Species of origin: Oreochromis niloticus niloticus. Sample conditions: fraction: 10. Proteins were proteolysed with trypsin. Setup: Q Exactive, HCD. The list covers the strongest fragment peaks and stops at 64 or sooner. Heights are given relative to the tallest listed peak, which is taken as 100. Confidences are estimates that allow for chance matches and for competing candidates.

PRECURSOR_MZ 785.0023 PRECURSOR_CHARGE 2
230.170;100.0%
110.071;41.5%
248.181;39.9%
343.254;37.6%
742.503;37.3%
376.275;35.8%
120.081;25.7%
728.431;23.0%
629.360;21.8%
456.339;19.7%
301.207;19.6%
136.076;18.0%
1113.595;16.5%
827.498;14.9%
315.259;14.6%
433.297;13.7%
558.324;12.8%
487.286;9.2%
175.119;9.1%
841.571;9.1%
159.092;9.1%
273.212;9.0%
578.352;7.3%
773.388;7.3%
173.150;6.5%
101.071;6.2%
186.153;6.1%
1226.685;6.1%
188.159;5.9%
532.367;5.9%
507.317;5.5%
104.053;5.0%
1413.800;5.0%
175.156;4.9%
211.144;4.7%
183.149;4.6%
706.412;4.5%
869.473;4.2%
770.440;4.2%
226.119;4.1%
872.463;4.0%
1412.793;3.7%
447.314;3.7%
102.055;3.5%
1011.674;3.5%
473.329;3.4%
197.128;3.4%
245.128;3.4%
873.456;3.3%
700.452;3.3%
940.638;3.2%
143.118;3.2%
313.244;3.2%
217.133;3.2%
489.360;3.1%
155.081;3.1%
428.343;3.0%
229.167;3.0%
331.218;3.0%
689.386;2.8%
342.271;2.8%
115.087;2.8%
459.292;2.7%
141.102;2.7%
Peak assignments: {"y1 +K(tmt)": 376.275, "y2 +G": 433.297, "y3 +V": 532.367, "y5 +PL": 742.503, "y6 +V": 841.571, "y7 +V": 940.638, "y8 +A": 1011.674, "b1 +(tmt)-A": 301.207, "b2 +W": 487.286, "b3 +A": 558.324, "b4 +A": 629.360, "b5 +V": 728.431, "b6 +V": 827.498, "a1": 273.212, "a2": 459.292, "Imm-W": 159.092, "tag ion": 230.170}
Candidate: (tmt)-AWAAVVPLVGK(tmt) (confidence 0.99)
Formula: C70[13C]8H127N15[15N]2O16 | Share of listed intensity explained: 46% | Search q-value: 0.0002 | From protein: Family with sequence similarity 49 member Bb (CYRIB, A0A669CXH0) | Position in protein: 154-164 | Order taken from the database: P7-L8
Apparently also in the isolation window: (tmt)-ILPFYQAMK(tmt)/2 at m/z 784.97, with b2 456.339, y2 507.317, y3 578.352, y4 706.412, y5 869.473, y7 1113.595, y8 1226.685